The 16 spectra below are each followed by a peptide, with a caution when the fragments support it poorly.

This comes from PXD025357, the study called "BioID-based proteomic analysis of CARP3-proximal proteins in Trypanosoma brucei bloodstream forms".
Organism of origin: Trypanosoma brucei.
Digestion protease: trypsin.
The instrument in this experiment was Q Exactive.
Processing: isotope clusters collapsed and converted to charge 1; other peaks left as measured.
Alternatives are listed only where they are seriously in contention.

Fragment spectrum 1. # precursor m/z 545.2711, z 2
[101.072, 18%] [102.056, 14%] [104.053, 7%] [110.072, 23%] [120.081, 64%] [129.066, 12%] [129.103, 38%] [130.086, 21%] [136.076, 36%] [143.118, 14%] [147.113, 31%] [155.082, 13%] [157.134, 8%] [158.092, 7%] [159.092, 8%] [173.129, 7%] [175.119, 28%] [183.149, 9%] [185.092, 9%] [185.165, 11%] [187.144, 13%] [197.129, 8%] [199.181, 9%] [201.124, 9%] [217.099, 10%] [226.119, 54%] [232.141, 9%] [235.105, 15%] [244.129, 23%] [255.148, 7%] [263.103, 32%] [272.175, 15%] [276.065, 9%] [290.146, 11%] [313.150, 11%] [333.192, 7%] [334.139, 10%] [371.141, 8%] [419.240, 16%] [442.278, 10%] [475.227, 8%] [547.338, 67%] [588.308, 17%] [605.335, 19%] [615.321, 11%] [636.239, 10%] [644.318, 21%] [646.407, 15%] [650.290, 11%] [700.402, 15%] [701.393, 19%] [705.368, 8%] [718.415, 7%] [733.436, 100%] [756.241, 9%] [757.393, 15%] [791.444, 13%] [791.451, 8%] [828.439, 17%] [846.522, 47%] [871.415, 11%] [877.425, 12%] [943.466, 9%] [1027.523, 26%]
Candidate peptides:
- EMQLLQDGR [0.80]
Peak assignments:
175.119 → y1+
232.141 → y2+
475.227 → y4+
588.308 → y5+
701.393 → y6+
615.321 → b5+
158.092 → y1-NH3+
943.466 → y8-NH3+
371.141 → b3-H2O+
102.056 → a1+
101.072 → imm(Q)
104.053 → imm(M)

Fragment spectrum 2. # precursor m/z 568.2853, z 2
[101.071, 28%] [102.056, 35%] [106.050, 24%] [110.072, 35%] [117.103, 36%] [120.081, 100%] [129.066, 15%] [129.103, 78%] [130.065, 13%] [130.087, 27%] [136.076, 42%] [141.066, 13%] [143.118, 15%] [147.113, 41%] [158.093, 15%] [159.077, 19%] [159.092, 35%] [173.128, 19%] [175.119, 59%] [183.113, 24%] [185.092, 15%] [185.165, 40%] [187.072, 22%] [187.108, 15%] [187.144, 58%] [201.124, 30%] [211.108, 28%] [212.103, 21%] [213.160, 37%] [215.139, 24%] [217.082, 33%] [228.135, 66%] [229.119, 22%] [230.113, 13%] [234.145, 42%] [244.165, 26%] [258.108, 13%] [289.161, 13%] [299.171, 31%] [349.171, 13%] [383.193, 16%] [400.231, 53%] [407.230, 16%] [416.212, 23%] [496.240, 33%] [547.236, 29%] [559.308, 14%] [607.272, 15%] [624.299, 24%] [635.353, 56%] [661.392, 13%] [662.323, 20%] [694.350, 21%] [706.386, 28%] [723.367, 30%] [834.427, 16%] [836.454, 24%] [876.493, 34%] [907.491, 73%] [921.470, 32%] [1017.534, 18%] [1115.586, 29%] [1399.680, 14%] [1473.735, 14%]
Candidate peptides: no reliable match

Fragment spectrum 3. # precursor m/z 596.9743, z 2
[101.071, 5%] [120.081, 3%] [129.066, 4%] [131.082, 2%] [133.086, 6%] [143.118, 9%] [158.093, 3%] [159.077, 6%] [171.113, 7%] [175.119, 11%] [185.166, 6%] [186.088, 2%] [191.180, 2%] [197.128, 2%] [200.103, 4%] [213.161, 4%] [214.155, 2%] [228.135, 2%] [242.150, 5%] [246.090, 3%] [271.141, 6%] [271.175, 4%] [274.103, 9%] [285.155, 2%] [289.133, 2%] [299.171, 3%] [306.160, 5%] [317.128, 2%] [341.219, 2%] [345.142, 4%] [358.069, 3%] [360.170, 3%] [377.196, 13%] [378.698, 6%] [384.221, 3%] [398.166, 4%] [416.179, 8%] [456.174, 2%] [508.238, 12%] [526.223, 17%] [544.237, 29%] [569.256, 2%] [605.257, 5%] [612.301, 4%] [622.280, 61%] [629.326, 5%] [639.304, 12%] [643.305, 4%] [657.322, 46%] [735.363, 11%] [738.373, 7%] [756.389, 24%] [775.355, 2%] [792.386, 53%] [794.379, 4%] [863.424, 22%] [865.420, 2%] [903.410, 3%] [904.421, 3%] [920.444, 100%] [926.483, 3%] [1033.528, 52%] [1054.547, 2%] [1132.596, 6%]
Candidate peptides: none found

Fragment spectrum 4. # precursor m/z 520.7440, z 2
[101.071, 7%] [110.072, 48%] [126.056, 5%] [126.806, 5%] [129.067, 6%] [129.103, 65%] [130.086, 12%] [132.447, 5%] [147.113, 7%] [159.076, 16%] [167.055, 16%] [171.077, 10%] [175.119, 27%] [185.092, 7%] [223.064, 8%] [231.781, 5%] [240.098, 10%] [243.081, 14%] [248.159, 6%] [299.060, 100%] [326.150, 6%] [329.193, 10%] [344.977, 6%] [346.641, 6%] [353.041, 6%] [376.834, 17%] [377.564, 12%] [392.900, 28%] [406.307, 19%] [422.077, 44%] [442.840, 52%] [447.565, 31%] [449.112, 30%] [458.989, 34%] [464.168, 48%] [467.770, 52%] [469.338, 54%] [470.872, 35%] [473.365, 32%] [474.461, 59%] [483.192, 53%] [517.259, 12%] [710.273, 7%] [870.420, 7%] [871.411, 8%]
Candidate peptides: no reliable match

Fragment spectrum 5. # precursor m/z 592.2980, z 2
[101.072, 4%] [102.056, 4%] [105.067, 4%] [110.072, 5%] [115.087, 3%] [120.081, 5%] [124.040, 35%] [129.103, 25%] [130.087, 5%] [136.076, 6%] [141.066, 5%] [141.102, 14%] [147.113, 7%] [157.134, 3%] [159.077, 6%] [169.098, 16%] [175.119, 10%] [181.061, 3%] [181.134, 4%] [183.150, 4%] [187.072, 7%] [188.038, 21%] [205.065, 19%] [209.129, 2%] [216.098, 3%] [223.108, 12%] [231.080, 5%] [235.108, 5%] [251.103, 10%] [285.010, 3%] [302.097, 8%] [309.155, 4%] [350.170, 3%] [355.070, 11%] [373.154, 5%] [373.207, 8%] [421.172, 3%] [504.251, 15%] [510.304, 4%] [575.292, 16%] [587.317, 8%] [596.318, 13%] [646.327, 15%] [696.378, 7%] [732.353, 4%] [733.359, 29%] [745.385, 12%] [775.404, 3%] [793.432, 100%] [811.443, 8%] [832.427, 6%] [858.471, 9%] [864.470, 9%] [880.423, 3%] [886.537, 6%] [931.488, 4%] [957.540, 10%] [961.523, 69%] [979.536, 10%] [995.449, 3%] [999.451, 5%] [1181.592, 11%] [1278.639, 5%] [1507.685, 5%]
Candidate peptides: no peptide assigned

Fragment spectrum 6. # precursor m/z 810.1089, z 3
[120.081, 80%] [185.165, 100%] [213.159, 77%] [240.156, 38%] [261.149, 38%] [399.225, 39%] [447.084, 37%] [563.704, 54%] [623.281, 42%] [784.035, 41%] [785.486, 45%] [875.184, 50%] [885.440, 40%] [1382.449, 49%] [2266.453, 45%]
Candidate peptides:
- LVADPNETIASNAVTFVQNLALK [0.60]
Peak assignments:
785.486 → y7+
213.159 → b2+
399.225 → b4+
185.165 → a2+
120.081 → imm(F)

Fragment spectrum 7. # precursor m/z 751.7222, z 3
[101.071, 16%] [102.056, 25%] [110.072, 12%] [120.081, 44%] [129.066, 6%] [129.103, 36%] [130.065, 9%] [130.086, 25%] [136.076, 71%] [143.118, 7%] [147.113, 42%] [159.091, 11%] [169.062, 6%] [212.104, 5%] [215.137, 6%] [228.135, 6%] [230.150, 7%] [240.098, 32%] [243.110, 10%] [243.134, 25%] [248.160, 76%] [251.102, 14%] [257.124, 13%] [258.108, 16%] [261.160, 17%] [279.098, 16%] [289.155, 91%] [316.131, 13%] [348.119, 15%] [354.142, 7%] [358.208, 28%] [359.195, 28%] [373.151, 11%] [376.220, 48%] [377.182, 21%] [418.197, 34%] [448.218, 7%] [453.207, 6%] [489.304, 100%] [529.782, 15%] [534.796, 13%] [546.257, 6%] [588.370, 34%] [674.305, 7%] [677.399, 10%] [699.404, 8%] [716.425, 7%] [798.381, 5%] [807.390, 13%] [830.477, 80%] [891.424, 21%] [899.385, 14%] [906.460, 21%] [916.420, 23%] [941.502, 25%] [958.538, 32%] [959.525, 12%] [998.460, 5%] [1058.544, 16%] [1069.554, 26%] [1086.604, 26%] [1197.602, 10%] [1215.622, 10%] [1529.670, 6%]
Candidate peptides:
- QQDAGLLSEDVLERLMNPPK [0.55]
Peak assignments:
147.113 → y1+
228.135 → y4++
941.502 → y17++
257.124 → b2+
129.103 → y1-H2O+
130.086 → y1-NH3+
240.098 → b2-NH3+
354.142 → b3-H2O+
891.424 → b16-NH3++
101.071 → a1+
102.056 → imm(E)

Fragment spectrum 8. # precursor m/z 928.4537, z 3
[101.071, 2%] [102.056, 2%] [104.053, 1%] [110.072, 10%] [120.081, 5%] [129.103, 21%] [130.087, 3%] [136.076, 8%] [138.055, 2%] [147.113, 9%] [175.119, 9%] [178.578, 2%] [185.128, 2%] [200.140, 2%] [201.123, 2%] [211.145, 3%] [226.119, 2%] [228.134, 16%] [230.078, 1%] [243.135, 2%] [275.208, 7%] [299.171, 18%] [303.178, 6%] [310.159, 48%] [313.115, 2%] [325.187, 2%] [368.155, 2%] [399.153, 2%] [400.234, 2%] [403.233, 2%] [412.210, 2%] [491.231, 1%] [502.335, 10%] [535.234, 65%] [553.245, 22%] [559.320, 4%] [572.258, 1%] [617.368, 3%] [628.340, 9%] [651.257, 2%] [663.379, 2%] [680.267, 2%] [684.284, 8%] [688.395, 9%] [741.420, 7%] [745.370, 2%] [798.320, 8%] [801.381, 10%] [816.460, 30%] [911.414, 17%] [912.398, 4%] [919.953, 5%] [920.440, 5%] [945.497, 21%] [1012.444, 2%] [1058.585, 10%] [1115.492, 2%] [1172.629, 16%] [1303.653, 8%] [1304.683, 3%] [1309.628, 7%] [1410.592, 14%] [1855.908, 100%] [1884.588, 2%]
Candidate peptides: unidentified

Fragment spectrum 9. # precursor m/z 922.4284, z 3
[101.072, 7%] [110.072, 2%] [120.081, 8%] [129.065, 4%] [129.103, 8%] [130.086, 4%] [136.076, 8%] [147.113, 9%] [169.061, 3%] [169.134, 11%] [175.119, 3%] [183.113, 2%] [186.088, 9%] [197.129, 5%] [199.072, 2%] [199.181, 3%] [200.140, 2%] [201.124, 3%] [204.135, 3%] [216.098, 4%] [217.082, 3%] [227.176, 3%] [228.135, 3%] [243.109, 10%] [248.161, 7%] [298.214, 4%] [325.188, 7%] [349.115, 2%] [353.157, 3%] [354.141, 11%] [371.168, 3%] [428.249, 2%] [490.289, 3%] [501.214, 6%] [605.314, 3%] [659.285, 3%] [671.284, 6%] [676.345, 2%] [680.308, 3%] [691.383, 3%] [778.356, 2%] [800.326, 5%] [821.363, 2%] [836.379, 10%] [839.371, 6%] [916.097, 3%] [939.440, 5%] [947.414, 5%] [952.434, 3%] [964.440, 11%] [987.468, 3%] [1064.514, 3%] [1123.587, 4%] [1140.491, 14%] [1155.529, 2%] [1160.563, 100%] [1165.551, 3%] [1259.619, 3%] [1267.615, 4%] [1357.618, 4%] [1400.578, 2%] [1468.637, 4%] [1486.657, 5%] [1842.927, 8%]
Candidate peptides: unknown

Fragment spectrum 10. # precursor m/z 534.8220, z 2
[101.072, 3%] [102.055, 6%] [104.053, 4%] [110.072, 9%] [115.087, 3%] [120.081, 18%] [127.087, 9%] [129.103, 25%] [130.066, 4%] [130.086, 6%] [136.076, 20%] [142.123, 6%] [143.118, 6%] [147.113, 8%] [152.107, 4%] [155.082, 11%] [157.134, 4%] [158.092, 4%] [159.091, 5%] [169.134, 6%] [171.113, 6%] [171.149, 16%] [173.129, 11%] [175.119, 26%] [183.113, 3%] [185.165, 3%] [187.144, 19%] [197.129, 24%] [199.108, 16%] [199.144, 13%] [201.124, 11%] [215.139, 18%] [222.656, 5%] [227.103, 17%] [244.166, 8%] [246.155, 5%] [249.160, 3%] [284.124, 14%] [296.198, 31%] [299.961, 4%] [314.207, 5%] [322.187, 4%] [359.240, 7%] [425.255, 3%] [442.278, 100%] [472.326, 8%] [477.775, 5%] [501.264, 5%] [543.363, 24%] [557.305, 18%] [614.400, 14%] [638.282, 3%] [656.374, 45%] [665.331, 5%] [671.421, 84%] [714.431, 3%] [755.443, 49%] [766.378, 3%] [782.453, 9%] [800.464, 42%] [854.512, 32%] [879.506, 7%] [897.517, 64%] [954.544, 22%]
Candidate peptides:
- LTVVVDPVAR [0.95]
Peak assignments:
175.119 → y1+
246.155 → y2+
442.278 → y4+
557.305 → y5+
656.374 → y6+
755.443 → y7+
854.512 → y8+
215.139 → b2+
314.207 → b3+
158.092 → y1-NH3+
425.255 → y4-NH3+
197.129 → b2-H2O+
296.198 → b3-H2O+
187.144 → a2+

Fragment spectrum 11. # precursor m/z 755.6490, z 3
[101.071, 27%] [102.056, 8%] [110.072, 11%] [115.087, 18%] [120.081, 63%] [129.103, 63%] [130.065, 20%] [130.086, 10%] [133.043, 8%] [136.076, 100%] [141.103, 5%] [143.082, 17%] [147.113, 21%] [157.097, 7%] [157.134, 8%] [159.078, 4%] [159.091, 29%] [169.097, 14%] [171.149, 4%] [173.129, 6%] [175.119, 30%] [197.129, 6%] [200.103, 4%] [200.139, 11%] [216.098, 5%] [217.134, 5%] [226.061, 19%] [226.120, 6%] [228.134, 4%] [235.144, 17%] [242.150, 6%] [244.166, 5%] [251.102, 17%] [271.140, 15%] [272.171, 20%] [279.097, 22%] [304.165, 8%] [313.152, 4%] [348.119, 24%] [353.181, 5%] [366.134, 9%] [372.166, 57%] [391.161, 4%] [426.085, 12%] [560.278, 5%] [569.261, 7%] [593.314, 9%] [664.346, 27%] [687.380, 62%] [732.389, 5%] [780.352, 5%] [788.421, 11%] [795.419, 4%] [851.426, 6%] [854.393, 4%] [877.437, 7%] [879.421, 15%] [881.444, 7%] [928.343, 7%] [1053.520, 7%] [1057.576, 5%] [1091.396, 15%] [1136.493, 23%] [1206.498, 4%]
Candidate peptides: not identified

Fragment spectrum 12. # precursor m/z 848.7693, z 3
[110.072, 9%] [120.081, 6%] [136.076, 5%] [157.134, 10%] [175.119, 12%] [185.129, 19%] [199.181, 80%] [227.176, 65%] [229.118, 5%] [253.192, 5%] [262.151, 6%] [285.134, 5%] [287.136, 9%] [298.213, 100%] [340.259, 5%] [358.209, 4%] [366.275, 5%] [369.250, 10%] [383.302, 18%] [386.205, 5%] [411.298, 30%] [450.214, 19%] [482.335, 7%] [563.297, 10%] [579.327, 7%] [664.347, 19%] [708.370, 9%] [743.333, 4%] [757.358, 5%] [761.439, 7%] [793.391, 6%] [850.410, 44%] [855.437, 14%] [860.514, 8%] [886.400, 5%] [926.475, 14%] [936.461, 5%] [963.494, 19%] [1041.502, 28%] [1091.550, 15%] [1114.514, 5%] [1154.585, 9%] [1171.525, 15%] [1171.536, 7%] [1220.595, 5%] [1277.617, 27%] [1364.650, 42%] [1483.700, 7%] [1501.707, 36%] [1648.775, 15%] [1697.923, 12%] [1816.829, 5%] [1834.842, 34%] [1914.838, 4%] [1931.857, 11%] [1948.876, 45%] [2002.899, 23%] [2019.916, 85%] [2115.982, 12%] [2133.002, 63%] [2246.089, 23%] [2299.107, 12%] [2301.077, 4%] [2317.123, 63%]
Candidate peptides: no peptide assigned

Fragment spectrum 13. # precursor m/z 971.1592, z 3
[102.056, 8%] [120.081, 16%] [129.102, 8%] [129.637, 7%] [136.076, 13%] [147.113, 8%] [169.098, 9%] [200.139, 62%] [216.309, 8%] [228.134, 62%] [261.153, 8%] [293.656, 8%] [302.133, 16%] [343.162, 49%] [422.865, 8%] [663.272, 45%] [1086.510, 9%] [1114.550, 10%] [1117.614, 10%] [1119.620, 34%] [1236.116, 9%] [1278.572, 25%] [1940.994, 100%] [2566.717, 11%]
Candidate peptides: unassigned

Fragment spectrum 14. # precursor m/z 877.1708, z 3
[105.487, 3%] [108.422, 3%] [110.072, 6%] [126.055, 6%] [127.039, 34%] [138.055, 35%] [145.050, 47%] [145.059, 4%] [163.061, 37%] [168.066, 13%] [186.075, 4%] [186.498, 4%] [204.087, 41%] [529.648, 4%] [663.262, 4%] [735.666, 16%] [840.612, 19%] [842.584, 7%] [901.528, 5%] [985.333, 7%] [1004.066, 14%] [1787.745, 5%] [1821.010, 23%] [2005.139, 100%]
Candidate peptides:
- LLPWIC(cam)SIPSTLRRPLTLHDIK [0.35]
Peak assignments:
1004.066 → y17++
2005.139 → b17+
110.072 → imm(H)

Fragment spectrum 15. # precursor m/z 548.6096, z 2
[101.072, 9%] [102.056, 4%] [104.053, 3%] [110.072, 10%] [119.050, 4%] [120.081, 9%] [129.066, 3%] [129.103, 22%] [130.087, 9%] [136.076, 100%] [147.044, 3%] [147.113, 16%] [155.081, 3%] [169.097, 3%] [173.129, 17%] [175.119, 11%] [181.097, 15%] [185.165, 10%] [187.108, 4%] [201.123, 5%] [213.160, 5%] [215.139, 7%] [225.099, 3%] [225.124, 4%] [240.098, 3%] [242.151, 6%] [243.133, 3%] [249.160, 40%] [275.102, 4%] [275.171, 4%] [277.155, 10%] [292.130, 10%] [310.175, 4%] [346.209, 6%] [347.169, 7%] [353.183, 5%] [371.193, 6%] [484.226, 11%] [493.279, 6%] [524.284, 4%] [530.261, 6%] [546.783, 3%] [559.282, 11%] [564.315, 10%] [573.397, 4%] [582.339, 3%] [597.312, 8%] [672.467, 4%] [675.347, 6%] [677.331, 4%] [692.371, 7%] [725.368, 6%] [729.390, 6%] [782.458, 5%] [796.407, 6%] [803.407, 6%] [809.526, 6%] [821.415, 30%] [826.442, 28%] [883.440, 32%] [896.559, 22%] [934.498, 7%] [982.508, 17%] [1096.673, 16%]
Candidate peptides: unknown

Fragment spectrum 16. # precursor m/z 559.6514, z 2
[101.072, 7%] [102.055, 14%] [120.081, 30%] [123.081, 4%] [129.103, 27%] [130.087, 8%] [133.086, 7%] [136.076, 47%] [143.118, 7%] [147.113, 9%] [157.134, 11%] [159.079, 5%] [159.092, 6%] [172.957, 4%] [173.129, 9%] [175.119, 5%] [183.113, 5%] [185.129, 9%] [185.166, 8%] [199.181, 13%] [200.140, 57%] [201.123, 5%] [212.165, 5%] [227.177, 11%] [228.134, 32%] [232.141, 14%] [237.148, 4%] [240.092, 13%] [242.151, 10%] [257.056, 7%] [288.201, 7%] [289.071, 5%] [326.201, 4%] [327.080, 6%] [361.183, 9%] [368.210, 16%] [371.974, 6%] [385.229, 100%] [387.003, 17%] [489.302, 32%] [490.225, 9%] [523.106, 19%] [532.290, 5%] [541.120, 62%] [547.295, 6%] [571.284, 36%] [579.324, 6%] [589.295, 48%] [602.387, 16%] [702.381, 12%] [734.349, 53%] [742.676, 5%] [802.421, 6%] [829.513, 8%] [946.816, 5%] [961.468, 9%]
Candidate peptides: no confident match